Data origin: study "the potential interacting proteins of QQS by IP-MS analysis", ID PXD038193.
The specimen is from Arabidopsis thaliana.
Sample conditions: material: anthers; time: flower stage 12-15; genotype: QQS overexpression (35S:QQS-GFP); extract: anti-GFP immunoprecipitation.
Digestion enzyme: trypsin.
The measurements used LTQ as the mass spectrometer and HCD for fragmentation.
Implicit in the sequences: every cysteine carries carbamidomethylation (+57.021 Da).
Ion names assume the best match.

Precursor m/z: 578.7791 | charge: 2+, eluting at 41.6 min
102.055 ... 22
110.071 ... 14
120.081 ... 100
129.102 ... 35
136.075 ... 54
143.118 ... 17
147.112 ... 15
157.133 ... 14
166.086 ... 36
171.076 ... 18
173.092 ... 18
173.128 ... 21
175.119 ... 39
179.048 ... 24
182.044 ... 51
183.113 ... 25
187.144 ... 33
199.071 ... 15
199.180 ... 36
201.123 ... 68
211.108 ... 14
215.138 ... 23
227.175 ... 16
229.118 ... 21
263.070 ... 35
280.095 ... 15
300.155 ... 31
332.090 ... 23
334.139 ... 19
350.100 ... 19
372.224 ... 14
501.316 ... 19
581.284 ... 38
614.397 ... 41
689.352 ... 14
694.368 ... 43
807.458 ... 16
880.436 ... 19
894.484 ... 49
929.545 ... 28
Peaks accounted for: y1 +R at 175.119, y4 +FCV at 581.284, y5 +L at 694.368, y6 +L at 807.458, y7 +S at 894.484, b2 +DM[Oxidation] at 263.070, b3 +S at 350.100, b2-CH4SO at 199.071, b3-H2O at 332.090, immonium F at 120.081
Peptide: DM[Oxidation]SLLFCVR
Confidence in the match: 0.99
PTMs: oxidation on M2
Theoretical neutral mass: 1155.5417 Da
Explained intensity: 33%
Protein match: 26S proteasome non-ATPase regulatory subunit 2 homolog A (RPN1A, Q9SIV2)
Location: 737-745
Organism: Arabidopsis thaliana
Measured neutral mass: 1155.544 Da
Residues whose order the peaks leave open: D1-M2, F6-V8